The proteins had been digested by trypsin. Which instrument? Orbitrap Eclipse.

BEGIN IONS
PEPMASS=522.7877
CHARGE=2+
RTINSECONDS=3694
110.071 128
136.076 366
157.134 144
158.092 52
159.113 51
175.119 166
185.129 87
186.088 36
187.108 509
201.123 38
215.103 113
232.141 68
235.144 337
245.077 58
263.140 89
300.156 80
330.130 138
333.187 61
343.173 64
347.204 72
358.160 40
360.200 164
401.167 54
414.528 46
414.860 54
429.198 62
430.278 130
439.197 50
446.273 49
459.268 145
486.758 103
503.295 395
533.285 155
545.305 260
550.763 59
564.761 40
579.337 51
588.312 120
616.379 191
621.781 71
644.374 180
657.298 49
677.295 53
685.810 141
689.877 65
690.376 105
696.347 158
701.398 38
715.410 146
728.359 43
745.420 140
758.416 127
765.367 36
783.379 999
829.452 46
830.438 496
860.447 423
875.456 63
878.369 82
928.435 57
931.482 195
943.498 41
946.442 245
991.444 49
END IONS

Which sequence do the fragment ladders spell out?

The neutral mass is 1043.561 Da for the 2+ precursor at m/z 522.7877.

The y series goes from the C-terminus, and its starting value is water plus a proton (19.018):
y1 175.119: +156.101 = R
y3 333.187: +158.068 = possibly A + S, or G + T
y4 446.273: +113.086 = L/I
y5 503.295: +57.022 = G
y6 616.379: +113.084 = L/I
y7 745.420: +129.041 = E
y8 860.447: +115.027 = D
y9 931.482: +71.035 = A
MH+ - last y ion: 113.09 = L/I

The b-ion series, read from the N-terminus, with a start of 1.007 (one proton):
b2 185.129: +184.122 = possibly A + L/I
b3 300.156: +115.027 = D
b4 429.198: +129.042 = E

These steps get as far as LADELGL<gap 158.068>R, leaving the gaps open. Mass does not tell L from I, so L stands for either.

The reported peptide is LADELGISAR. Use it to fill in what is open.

The gap of 158.068 is SA, calculated 158.069.
The peptide's calculated mass is 1043.561 Da.

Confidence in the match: almost certain
Fragment annotation: 157.134 (a2), 158.092 (y1-NH3), 175.119 (y1), 185.129 (b2), 300.156 (b3), 333.187 (y3), 358.160 (int DEL), 429.198 (b4), 446.273 (y4), 503.295 (y5), 616.379 (y6), 745.420 (y7), 860.447 (y8), 931.482 (y9)
Probable co-eluting peptide: DVDAVDAALR (2+), giving 215.103 (b2), 330.130 (b3), 401.167 (b4), 430.278 (y4), 545.305 (y5), 644.374 (y6), 715.410 (y7), 830.438 (y8)